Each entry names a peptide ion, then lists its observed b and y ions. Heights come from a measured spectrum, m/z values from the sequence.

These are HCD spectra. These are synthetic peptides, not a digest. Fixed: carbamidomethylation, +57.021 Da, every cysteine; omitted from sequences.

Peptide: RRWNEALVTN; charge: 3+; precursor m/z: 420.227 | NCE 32
* 133.061 ... 56 (y1)
* 234.108 ... 12 (y2)
* 307.169 ... 3 (b4++)
* 371.691 ... 34 (b5++)
* 407.209 ... 64 (b6++)
* 463.751 ... 100 (b7++)
* 499.289 ... 31 (b3)
* 513.286 ... 25 (b8++)
* 563.809 ... 3 (b9++)
* 813.411 ... 9 (b6)
* 926.495 ... 9 (b7)

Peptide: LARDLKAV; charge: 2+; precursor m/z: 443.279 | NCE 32
* 118.086 ... 28 (y1)
* 185.128 ... 4 (b2)
* 189.123 ... 37 (y2)
* 228.632 ... 2 (b4++)
* 317.218 ... 4 (y3)
* 341.230 ... 6 (b3)
* 349.221 ... 20 (b6++)
* 384.740 ... 100 (b7++)
* 430.302 ... 3 (y4)
* 456.257 ... 52 (b4)
* 569.341 ... 44 (b5)
* 697.436 ... 78 (b6)
* 768.473 ... 11 (b7)
* 772.468 ... 6 (y7)

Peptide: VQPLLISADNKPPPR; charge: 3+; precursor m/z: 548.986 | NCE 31
* 175.119 ... 5 (y1)
* 228.134 ... 34 (b2)
* 233.642 ... 2 (y4++)
* 272.172 ... 2 (y2)
* 354.711 ... 2 (y6++)
* 369.224 ... 11 (y3)
* 466.277 ... 56 (y4)
* 491.259 ... 17 (y9++)
* 547.801 ... 17 (y10++)
* 594.372 ... 2 (y5)
* 604.343 ... 34 (y11++)
* 660.885 ... 15 (y12++)
* 708.415 ... 9 (y6)
* 709.412 ... 100 (y13++)
* 823.442 ... 9 (y7)
* 894.479 ... 12 (y8)
* 981.511 ... 46 (y9)
* 1094.595 ... 20 (y10)
* 1207.679 ... 11 (y11)

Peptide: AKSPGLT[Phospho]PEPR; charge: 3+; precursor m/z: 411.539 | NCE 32
* 175.119 ... 25 (y1)
* 200.139 ... 18 (b2)
* 249.637 ... 35 (y4++)
* 272.172 ... 100 (y2)
* 287.171 ... 5 (b3)
* 401.214 ... 14 (y3)
* 441.246 ... 15 (b5)
* 498.267 ... 72 (y4)
* 529.750 ... 3 (b10++)
* 554.330 ... 4 (b6)

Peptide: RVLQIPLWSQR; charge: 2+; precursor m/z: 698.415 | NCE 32
* 175.119 ... 100 (y1)
* 256.177 ... 10 (b2)
* 303.178 ... 10 (y2)
* 354.232 ... 7 (b6++)
* 369.261 ... 7 (b3)
* 390.210 ... 12 (y3)
* 497.319 ... 26 (b4)
* 503.813 ... 4 (b8++)
* 576.289 ... 10 (y4)
* 610.404 ... 78 (b5)
* 786.426 ... 96 (y6)
* 820.540 ... 62 (b7)
* 899.510 ... 20 (y7)
* 1006.620 ... 38 (b8)
* 1027.568 ... 19 (y8)
* 1093.652 ... 17 (b9)
* 1140.652 ... 32 (y9)
* 1221.710 ... 31 (b10)
* 1239.721 ... 48 (y10)

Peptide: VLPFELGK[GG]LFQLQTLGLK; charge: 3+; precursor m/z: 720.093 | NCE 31
* 147.113 ... 12 (y1)
* 213.160 ... 40 (b2)
* 260.197 ... 5 (y2)
* 310.213 ... 3 (b3)
* 317.218 ... 22 (y3)
* 386.750 ... 2 (y7++)
* 430.302 ... 11 (y4)
* 450.779 ... 3 (y8++)
* 531.350 ... 22 (y5)
* 586.324 ... 3 (b5)
* 659.409 ... 34 (y6)
* 699.408 ... 4 (b6)
* 701.924 ... 6 (y11++)
* 730.435 ... 19 (y12++)
* 772.493 ... 48 (y7)
* 786.977 ... 15 (y13++)
* 851.499 ... 22 (y14++)
* 900.551 ... 50 (y8)
* 925.033 ... 18 (y15++)
* 973.559 ... 100 (y16++)
* 1047.620 ... 43 (y9)
* 1160.704 ... 21 (y10)
* 1402.842 ... 3 (y11)
* 1459.863 ... 8 (y12)
* 1572.947 ... 4 (y13)

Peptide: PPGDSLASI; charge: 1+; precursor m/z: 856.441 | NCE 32
* 195.113 ... 7 (b2)
* 219.134 ... 3 (y2)
* 252.134 ... 10 (b3)
* 290.171 ... 2 (y3)
* 367.161 ... 100 (b4)
* 454.193 ... 36 (b5)
* 567.277 ... 31 (b6)
* 638.314 ... 61 (b7)
* 725.346 ... 31 (b8)
* 759.388 ... 66 (y8)

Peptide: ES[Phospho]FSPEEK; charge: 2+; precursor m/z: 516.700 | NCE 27
* 147.113 ... 10 (y1)
* 251.629 ... 1 (y4++)
* 276.155 ... 15 (y2)
* 295.145 ... 2 (y5++)
* 297.048 ... 3 (b2)
* 368.679 ... 1 (y6++)
* 405.198 ... 5 (y3)
* 502.251 ... 100 (y4)
* 589.283 ... 50 (y5)
* 736.351 ... 8 (y6)
* 903.350 ... 2 (y7)

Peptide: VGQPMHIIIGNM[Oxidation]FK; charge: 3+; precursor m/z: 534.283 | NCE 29
* 147.113 ... 11 (y1)
* 157.097 ... 26 (b2)
* 285.156 ... 23 (b3)
* 294.181 ... 6 (y2)
* 325.658 ... 5 (b6++)
* 363.186 ... 5 (y6++)
* 382.200 ... 5 (b7++)
* 441.217 ... 2 (y3)
* 476.270 ... 6 (y8++)
* 544.800 ... 39 (y9++)
* 555.260 ... 5 (y4)
* 610.320 ... 6 (y10++)
* 612.281 ... 44 (y5)
* 650.308 ... 15 (b6)
* 658.846 ... 100 (y11++)
* 725.365 ... 47 (y6)
* 751.386 ... 71 (y13++)
* 763.392 ... 10 (b7)
* 838.449 ... 50 (y7)
* 876.476 ... 6 (b8)
* 951.533 ... 24 (y8)
* 1088.592 ... 10 (y9)
* 1316.685 ... 5 (y11)

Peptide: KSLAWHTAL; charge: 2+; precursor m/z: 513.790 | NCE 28
* 132.102 ... 35 (y1)
* 203.139 ... 15 (y2)
* 304.187 ... 8 (y3)
* 362.200 ... 26 (b6++)
* 412.724 ... 58 (b7++)
* 441.246 ... 34 (y4)
* 448.243 ... 100 (b8++)
* 627.325 ... 17 (y5)
* 698.362 ... 18 (y6)
* 723.394 ... 33 (b6)
* 811.446 ... 18 (y7)
* 898.478 ... 52 (y8)